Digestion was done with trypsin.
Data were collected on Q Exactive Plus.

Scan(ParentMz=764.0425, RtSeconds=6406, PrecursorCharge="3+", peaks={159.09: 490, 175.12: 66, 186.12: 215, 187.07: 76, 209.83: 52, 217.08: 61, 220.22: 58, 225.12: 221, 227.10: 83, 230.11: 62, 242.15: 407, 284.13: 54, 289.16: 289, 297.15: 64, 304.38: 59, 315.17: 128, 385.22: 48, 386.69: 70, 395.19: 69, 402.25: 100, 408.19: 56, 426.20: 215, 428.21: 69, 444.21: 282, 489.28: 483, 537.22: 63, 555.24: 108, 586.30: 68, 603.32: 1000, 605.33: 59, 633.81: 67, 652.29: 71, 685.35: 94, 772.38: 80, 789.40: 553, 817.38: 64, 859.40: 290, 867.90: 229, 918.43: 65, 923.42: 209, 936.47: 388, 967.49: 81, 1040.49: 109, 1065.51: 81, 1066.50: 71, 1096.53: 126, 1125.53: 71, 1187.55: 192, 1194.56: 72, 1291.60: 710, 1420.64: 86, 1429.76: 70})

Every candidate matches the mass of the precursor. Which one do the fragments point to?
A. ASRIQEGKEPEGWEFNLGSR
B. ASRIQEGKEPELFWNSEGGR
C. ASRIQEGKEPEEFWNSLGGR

Selected: C, ASRIQEGKEPEEFWNSLGGR.

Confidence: 99%
Fragment annotation: 159.09 -> Imm-W, 175.12 -> y1, 186.12 -> int(GK), 187.07 -> int(EG), 227.10 -> int(EP), 242.15 -> int(IQ), 289.16 -> y3, 297.15 -> int(EGK-H2O), 315.17 -> int(EGK), 385.22 -> y4-NH3, 386.69 -> y7-NH3(2+), 402.25 -> y4, 428.21 -> int(IQEG), 444.21 -> int(EGKE), 489.28 -> y5, 603.32 -> y6, 772.38 -> y7-NH3, 789.40 -> y7, 867.90 -> y15(2+), 923.42 -> y16-NH3(2+), 936.47 -> y8, 1065.51 -> y9, 1291.60 -> y11, 1420.64 -> y12